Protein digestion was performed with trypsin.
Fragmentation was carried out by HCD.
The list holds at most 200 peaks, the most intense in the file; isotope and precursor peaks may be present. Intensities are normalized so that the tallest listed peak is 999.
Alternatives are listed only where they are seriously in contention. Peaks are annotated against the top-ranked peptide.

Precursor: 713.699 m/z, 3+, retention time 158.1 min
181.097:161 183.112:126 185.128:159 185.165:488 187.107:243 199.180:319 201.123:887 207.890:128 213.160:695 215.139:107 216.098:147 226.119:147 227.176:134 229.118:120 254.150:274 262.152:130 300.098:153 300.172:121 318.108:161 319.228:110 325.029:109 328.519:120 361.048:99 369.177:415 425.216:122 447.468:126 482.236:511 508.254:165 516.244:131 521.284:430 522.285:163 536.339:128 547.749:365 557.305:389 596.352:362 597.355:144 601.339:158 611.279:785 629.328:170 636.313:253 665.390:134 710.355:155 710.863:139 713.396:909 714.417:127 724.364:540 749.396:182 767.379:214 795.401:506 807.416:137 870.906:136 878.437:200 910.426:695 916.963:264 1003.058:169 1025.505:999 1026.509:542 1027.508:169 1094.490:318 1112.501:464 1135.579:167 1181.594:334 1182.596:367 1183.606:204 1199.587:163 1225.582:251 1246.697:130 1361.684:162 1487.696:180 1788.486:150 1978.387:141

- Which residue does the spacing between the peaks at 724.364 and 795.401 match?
  The gap is 71.037, which matches alanine (A), residue mass 71.037.

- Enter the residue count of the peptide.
  A total of 19 residues.

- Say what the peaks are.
  262.152 y_2+ +SR, 425.216 y_3+ +Y, 482.236 y_4+ +G, 611.279 y_5+ +E, 724.364 y_6+ +I, 795.401 y_7+ +A, 910.426 y_8+ +D, 1112.501 y_9+ +W[+15.9949], 1225.582 y_10+ +I, 1487.696 y_12+ +DF, 870.906 y_15++ +PGV, 213.160 b_2+ +LV, 1094.490 y_9-H2O+, 547.749 y_9-H2O++, 185.165 a_2+, 254.150 int(PGV), 369.177 int(PGVD), 516.244 int(PGVDF), 629.328 int(PGVDFI)

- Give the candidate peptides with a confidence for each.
  LVVSPGVDFIW[+15.9949]DAIEGYSR (probable, 90%)

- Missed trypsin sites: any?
  Count: 0.